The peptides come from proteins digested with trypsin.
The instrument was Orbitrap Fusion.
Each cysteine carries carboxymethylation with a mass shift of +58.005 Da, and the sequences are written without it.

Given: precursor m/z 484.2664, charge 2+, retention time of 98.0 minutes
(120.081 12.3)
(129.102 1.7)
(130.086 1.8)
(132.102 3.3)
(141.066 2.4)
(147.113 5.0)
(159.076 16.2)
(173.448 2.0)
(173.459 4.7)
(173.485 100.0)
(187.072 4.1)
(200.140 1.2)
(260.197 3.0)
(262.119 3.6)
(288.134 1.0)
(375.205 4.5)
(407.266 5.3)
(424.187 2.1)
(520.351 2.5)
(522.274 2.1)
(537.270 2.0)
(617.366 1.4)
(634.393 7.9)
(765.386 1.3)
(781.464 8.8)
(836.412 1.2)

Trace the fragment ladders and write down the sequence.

Charge 2+ and m/z 484.2664 put the neutral mass of the precursor at 966.518 Da.

The y series goes from the C-terminus, and its starting value is water plus a proton (19.018):
y1 147.113: +128.095 = K
y2 260.197: +113.084 = L/I
y3 407.266: +147.069 = F
y4 520.351: +113.085 = L/I
y5 634.393: +114.042 = N
y6 781.464: +147.071 = F
Last y ion to MH+: 186.06 = a mass that would fit W, or A + D, or E + G

From these steps alone: <gap 186.06>FNLFLK. Leu and Ile weigh the same, so both are written L.

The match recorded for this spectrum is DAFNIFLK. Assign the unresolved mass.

- DA: calculated 186.064, observed 186.06
Calculated mass 966.517 Da; observed 966.518 Da.

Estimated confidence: secure, 99%
Interpreted peaks: a(2) (159.076) | immonium F (120.081) | y(6) (781.464) | y(5) (634.393) | y(3) (407.266) | y(1) (147.113) | int FNI (375.205) | b(2) (187.072) | y(2) (260.197) | y(4) (520.351) | int FNIF (522.274) | y(1)-NH3 (130.086) | y(1)-H2O (129.102) | y(5)-NH3 (617.366)